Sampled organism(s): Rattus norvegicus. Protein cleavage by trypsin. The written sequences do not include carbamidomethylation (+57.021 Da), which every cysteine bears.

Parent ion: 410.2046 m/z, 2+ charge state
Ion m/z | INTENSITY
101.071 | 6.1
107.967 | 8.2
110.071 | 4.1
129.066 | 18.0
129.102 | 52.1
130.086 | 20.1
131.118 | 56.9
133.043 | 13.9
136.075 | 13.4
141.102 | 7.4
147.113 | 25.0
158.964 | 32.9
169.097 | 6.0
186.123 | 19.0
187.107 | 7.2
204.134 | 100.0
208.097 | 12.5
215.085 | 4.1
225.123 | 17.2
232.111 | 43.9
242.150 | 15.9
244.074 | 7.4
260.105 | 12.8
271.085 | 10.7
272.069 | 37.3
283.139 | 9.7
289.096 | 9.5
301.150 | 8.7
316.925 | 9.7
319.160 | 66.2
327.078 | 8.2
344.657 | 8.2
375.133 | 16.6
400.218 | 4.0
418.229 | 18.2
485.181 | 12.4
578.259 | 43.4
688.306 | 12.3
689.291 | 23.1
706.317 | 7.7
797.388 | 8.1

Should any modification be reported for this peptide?
No modification to report.

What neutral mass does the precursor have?
Taking the proton mass 1.00728 off the m/z and then multiplying by 2 gives 818.395 Da.

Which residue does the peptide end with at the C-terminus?
Residue: lysine (K).

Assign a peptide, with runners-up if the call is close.
IQCVDGK
ID confidence: 0.99
Next best: none in contention

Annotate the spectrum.
101.071 immonium Q, 129.102 y1-H2O, 130.086 y1-NH3, 133.043 immonium C(cam), 147.113 y1, 186.123 y2-H2O, 187.107 y2-NH3, 204.134 y2, 225.123 b2-NH3, 232.111 int(CV-CO), 242.150 b2, 260.105 int(CV), 289.096 int(QC), 301.150 y3-H2O, 319.160 y3, 344.657 y6-H2O++, 375.133 int(CVD), 400.218 y4-H2O, 418.229 y4, 578.259 y5, 688.306 y6-H2O, 689.291 y6-NH3, 706.317 y6

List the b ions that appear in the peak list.
b2.